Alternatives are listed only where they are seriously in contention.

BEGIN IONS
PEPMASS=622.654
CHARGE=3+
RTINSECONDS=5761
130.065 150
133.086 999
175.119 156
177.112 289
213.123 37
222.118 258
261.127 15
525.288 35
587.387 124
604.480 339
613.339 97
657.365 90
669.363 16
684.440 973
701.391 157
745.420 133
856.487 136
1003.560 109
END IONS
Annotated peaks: 175.12 [y(1)], 587.39 [y(5)], 684.44 [y(6)], 856.49 [y(8)], 1003.56 [y(9)], 261.13 [b(2)]
Leading candidate: M(ox)LDTWTVFGDPSLLVR, very likely, 90%
Monoisotopic mass: 1864.9393 Da | Backbone bonds with an ion: 6 of 15 | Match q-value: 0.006 | Neutral mass: 1864.940 Da | Order not shown by the fragments: M1-L2, D3-V7, G9-D10, S12-V15

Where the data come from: Proteolysis: trypsin. Instrument = Q Exactive.